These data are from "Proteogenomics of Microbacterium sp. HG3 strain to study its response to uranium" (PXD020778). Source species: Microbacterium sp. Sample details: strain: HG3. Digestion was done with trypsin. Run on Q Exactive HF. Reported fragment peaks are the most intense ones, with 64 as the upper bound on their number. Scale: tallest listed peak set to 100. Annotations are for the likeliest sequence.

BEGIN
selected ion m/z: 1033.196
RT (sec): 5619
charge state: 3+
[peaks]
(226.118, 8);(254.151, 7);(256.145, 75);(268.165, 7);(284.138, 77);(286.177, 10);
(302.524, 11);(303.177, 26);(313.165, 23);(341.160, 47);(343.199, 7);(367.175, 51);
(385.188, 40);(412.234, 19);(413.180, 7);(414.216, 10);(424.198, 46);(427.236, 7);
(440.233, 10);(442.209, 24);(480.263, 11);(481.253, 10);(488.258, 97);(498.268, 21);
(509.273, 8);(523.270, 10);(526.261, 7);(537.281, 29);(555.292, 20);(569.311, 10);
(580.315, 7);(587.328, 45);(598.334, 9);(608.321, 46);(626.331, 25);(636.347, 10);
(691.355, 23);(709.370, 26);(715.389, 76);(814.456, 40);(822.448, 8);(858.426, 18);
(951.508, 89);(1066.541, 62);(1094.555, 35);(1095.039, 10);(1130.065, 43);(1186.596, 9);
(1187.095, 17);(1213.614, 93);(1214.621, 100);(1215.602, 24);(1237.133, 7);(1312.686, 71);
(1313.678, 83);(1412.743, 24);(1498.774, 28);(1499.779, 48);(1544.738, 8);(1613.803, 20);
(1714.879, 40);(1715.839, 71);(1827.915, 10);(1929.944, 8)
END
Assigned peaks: [(254.15, "int(VGP)"), (256.15, "int(PW-CO)"), (268.17, "b3-H2O"), (284.14, "int(PW)"), (286.18, "b3"), (303.18, "y3"), (341.16, "int(GPW)"), (343.20, "b4"), (367.18, "int(PWT-H2O)"), (385.19, "int(PWT)"), (414.22, "y4-NH3"), (440.23, "int(VGPW)"), (442.21, "int(GPWT)"), (488.26, "y5"), (569.31, "int(PWTLA)"), (587.33, "y6"), (598.33, "a6"), (608.32, "b6-H2O"), (626.33, "b6"), (709.37, "b7-H2O"), (715.39, "y7"), (814.46, "y8"), (822.45, "b8-H2O"), (951.51, "y9"), (1066.54, "y10"), (1213.61, "y11"), (1214.62, "y11 isotope"), (1312.69, "y12"), (1498.77, "y14"), (1499.78, "y14 isotope"), (1613.80, "y15"), (1714.88, "y16"), (1827.92, "y17")]
Call: SVVGPWTLAGGGSTITDSVVFDHVQVGQGAR
Reliability: confident, 99%
Theoretical neutral mass: 3096.5629 Da; Bond coverage: 16 of 30; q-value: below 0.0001; Stretches of unproven order: S1-V3, P5-W6, T7-T14, S18-V19, G27-Q28, G29-R31